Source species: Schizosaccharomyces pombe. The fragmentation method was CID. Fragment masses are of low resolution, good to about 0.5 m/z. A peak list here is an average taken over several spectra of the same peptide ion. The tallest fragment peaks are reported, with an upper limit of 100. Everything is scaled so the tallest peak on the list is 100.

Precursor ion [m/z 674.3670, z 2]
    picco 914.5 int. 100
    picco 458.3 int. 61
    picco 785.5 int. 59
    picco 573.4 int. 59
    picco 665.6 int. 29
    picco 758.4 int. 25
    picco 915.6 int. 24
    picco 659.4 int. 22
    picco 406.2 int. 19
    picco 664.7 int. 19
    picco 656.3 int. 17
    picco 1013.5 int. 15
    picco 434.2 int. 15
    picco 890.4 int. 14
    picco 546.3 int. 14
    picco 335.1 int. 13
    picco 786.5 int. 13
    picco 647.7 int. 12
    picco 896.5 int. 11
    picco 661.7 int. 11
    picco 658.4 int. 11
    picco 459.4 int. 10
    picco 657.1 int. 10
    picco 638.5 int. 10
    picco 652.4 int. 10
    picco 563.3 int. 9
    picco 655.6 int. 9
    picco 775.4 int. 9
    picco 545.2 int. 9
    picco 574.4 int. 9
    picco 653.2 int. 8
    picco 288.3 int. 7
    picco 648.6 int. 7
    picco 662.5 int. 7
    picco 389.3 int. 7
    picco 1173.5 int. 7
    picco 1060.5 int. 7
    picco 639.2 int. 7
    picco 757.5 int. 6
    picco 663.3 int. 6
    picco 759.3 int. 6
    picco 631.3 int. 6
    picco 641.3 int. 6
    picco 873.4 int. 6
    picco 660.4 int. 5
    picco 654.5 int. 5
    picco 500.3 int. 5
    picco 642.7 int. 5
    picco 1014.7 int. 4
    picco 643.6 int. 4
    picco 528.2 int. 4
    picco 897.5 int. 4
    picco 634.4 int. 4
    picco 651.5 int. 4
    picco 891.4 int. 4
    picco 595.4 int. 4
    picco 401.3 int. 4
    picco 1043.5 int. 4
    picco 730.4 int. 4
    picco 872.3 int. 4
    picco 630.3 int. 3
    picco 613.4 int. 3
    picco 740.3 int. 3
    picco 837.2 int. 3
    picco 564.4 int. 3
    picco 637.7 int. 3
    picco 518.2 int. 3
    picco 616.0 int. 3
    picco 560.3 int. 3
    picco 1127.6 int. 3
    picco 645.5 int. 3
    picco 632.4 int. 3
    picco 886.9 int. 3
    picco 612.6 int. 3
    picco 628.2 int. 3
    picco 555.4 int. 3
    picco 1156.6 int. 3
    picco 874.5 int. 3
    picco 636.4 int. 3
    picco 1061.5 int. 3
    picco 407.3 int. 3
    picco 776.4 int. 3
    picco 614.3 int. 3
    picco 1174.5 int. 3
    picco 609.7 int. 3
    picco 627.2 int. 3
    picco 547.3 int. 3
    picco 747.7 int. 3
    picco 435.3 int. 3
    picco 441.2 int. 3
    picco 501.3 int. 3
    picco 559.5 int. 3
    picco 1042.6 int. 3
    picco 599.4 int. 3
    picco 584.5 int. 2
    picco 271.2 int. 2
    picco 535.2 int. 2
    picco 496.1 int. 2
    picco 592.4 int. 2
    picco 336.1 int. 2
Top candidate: YGNVELVDGLLR
Probability: 99%
PTMs: none; Chemical formula: C60H98N16O19; Theoretical neutral mass: 1346.7194 Da; Intensity explained: 66%; Backbone bonds with an ion: 9 of 11; From protein: Acetyl-CoA acetyltransferase (erg10, Q9UQW6); Location: 136-147; Residues whose order the peaks leave open: Y1-G2, L6-V7
Fragment ions:
- 914.5: y8
- 458.3: y4
- 785.5: y7
- 573.4: y5
- 665.6: p-H2O 2+
- 758.4: b7-NH3
- 915.6: y8 isotope
- 406.2: a4
- 1013.5: y9
- 434.2: b4
- 890.4: b8
- 546.3: b5-NH3
- 335.1: b3
- 786.5: y7 isotope
- 896.5: y8-H2O
- 658.4: b6-H2O
- 459.4: y4 isotope
- 563.3: b5
- 775.4: b7
- 545.2: b5-H2O
- 574.4: y5 isotope
- 288.3: y2
- 1173.5: b11
- 1060.5: b10
- 759.3: b7-NH3 isotope
- 873.4: b8-NH3
- 891.4: b8 isotope
- 401.3: y3
- 1043.5: b10-NH3
- 872.3: b8-H2O
- 1127.6: y10
- 1156.6: b11-NH3
- 874.5: b8-NH3 isotope
- 1061.5: b10 isotope
- 776.4: b7 isotope
- 1174.5: b11 isotope
- 547.3: b5-NH3 isotope
- 435.3: b4 isotope
- 1042.6: b10-H2O
- 271.2: y2-NH3
- 535.2: a5